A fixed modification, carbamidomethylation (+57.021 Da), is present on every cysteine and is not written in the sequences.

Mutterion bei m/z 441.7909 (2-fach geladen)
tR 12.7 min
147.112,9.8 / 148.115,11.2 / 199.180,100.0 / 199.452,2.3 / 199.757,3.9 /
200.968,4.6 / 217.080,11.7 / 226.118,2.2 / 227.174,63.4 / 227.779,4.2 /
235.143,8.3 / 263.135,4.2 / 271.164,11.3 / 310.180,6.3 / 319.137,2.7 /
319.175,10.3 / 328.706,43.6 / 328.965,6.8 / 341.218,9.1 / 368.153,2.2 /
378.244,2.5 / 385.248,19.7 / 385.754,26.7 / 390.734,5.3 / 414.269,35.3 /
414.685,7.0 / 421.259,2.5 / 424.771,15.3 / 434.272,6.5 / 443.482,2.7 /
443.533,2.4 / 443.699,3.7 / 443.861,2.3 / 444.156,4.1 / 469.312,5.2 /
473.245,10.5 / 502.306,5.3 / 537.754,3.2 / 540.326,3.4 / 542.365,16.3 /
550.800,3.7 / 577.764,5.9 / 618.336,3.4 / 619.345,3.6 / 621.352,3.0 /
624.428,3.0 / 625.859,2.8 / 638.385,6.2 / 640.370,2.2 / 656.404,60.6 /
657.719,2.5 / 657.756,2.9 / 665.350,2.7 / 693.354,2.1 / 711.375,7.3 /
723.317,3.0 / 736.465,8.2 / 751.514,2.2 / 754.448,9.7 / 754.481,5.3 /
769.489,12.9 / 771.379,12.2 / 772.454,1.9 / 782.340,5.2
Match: LLNKPGLK
Confidence: 50%
Close rivals: ILNKPGLK (confidence 50%)
Leucine and isoleucine cannot be told apart here.
Ion assignments, taking the likeliest candidate: 147.11 [y1], 199.18 [a2], 227.17 [b2], 328.71 [y6^2], 341.22 [b3], 385.25 [y7^2], 414.27 [y4], 469.31 [b4], 542.37 [y5], 656.40 [y6], 736.47 [b7], 769.49 [y7]

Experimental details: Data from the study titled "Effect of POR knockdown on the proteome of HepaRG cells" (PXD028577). The sample was sourced from Homo sapiens. Proteomic effects of CRISPR/Cas9-mediated POR knockdown in the human hepatic cell line HepaRG were studied. Two independent POR knockdown lines were compared with a vector control line using label-free LC-MS/MS, with three biological replicates each. Sample details: strain: HepaRG; material: differentiated HepaRG cells. Cleavage enzyme: trypsin. The mass spectrometer used for acquisition was 6550 iFunnel Q-TOF LC/MS.